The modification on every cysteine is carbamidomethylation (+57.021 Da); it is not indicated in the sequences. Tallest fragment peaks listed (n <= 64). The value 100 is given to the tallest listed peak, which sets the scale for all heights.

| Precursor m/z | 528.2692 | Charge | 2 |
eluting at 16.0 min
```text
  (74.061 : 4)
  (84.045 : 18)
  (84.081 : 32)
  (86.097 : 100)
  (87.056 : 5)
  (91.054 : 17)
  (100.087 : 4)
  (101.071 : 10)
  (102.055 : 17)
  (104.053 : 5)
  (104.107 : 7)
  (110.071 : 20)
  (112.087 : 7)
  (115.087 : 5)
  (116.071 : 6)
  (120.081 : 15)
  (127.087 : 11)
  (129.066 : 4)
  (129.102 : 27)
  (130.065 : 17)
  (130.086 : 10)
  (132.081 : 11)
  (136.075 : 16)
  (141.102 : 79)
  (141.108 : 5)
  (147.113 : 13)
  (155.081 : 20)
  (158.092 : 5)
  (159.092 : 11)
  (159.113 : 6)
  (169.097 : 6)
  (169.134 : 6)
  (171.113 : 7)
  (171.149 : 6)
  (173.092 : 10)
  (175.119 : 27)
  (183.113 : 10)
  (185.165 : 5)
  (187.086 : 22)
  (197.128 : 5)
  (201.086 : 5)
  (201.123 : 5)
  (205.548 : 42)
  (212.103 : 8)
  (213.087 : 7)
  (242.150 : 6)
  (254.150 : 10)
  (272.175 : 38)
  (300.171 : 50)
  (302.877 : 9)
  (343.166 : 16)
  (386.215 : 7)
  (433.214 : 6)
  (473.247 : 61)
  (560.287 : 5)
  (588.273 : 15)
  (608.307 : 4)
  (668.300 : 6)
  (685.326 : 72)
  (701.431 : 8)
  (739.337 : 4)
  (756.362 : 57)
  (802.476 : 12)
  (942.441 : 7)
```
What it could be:
  LWAPDSPNR [0.99]
Formula: C47H70N14O14 | Precursor error: +4.0 ppm | Matched intensity: 55% | Organism: Mus musculus | Observed mass: 1054.524 Da | Order taken from the database: P7-N8
Identified fragments:
imm. L/I 86.097
imm. N 87.056
imm. R-NH3 112.087
internal AP-CO 141.102
y1-NH3 158.092
imm. W 159.092
internal AP 169.097
y1 175.119
internal PN 212.103
internal PD 213.087
a2 272.175
b2 300.171
y6++ 343.166
y3 386.215
y4 473.247
y5 588.273
y6-NH3 668.300
y6 685.326
y7-NH3 739.337
y7 756.362
y8 942.441

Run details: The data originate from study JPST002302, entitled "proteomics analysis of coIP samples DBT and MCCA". The material is from Mus musculus. Heart lysates in RIPA buffer immunoprecipitated with anti-DBT, anti-MCCA or IgG on protein G beads; tryptic peptides analysed label-free by nanoLC C18 on Q Exactive HF, positive ESI, data-dependent acquisition. Conditions of this sample: genotype: wild type; treatment: IgG control pull-down. Proteins were cut into peptides with trypsin. The peptide ions were fragmented by HCD.